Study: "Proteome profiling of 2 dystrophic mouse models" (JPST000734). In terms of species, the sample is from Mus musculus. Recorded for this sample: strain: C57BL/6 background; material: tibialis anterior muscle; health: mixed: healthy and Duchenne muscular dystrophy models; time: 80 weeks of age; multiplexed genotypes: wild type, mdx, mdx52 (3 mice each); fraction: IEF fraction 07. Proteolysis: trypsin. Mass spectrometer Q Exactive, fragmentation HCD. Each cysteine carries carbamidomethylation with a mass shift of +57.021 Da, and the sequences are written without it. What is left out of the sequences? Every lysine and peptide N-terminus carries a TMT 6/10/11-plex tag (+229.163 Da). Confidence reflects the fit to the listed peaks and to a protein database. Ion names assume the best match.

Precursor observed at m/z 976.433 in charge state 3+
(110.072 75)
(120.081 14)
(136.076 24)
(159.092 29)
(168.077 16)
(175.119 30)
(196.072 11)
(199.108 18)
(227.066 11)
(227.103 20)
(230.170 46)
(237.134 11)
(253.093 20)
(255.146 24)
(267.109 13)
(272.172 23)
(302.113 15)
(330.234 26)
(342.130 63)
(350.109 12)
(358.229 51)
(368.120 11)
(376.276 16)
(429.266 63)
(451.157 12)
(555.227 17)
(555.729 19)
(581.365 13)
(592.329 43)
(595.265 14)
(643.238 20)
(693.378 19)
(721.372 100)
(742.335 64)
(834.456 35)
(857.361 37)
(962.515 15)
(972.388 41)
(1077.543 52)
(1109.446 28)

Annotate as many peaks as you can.
- y1 +R, 175.12
- y2 +P, 272.17
- y4 +YC, 595.27
- y5 +F, 742.34
- y6 +D, 857.36
- y7 +D, 972.39
- y8 +H, 1109.45
- y8^2, 555.23
- b1 +Q, 358.23
- b2 +A, 429.27
- b3 +Y, 592.33
- b4 +E, 721.37
- b5 +I, 834.46
- b6 +Q, 962.52
- b7 +D, 1077.54
- y2-NH3, 255.15
- a1, 330.23
- a4, 693.38
- int PE-CO, 199.11
- int PE, 227.10
- int VH, 237.13
- int HD, 253.09
- int DW, 302.11
- int DPE, 342.13
- int HDD, 368.12
- int PEDWD, 643.24
- imm(H), 110.07
- imm(F), 120.08
- imm(Y), 136.08
- imm(W), 159.09
- intact tag, 230.17
- y8^2 iso1, 555.73

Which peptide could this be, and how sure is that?
QAYEIQDPEDWDVHDDFYCPR, probability 0.99

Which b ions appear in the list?
b1, b2, b3, b4, b5, b6 and b7.

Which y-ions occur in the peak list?
y1, y2, y4, y5, y6, y7 and y8.

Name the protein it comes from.
Keratocan (Kera, O35367), residues 25 to 45.

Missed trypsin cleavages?
The peptide contains none.